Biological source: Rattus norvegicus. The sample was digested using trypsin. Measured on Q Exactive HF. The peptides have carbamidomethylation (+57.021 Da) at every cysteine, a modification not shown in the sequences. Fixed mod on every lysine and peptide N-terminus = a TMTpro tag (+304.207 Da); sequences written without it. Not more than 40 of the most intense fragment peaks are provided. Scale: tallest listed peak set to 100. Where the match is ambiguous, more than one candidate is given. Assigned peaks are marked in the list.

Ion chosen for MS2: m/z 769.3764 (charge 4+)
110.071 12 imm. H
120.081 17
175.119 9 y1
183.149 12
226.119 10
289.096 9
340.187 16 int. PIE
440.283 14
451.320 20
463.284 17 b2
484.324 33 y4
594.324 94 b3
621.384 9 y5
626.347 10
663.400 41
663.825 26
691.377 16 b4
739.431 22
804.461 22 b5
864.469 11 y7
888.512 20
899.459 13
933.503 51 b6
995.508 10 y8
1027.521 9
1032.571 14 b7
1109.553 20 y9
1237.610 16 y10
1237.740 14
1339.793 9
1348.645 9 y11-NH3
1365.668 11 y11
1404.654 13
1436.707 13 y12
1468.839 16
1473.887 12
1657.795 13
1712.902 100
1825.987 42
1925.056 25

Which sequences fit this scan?
SAMPIEVMMNETAQQNMENHPVIR [firm, 99%]

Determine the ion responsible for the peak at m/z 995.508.
Peak at m/z 995.508, assigned y8: the last 8 residues (MENHPVIR), charge 1+.